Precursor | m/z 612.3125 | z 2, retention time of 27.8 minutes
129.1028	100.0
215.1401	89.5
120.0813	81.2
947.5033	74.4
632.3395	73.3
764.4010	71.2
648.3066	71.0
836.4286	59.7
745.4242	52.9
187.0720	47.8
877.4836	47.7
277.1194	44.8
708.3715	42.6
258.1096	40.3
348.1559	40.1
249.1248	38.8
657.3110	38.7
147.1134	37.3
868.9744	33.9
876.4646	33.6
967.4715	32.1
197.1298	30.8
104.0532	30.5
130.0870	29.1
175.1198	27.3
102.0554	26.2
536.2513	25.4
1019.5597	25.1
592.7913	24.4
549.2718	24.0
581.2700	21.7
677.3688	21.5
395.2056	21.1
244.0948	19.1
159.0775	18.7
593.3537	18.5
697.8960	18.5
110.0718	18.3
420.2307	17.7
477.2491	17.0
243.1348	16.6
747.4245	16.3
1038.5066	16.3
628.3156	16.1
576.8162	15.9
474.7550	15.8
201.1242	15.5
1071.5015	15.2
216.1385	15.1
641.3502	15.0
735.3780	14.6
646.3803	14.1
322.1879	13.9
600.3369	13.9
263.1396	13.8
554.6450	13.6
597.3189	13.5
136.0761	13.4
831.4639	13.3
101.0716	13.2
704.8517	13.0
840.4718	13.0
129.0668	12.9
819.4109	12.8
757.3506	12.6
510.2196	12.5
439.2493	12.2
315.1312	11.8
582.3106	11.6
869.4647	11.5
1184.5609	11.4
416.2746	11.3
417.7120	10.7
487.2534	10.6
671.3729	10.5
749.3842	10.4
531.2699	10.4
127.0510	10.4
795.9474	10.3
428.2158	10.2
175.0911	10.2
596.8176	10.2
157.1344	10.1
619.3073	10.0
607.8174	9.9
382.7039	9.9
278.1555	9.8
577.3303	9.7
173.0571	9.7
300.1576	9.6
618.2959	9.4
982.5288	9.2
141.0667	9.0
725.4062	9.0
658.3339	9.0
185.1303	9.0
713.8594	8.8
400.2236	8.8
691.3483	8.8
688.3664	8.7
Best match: FEAMISEGLAR, 99%
PTMs: none | Chemical formula: C53H86N14O17S | Precursor error: +7.2 ppm | Matched intensity: 23% | Cleavages seen: 5 of 10 | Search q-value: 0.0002 | From protein: Hydroxylamine reductase (hcp, P31101) | Residues: 80-90 | Protein's organism: Nitratidesulfovibrio vulgaris | Precursor neutral mass: 1222.610 Da
Annotated peaks: 120.0813 (Imm-F), 947.5033 (y9), 632.3395 (y6), 745.4242 (y7), 277.1194 (b2), 348.1559 (b3), 249.1248 (a2), 876.4646 (y8), 104.0532 (Imm-M), 175.1198 (y1), 102.0554 (Imm-E), 300.1576 (int(EGL))
Likely also present: ELADKTHGFAGADLAALSKEAAMK (4+), giving 147.1134 (y1), 243.1348 (b2), 278.1555 (y2), 420.2307 (y4), 549.2718 (y5), 677.3688 (y6), 764.4010 (y7), 877.4836 (y8), 1019.5597 (y10)

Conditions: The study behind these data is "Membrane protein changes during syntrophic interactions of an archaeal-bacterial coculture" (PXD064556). Species listed for the study: Nitratidesulfovibrio vulgaris str. Hildenborough and Methanococcus maripaludis S2. Experimental condition: material: whole cells; medium: CCMA medium, anaerobic, 37 °C; time: stationary phase. Protease used: trypsin. Spectra were recorded on Orbitrap Exploris 480 using HCD fragmentation.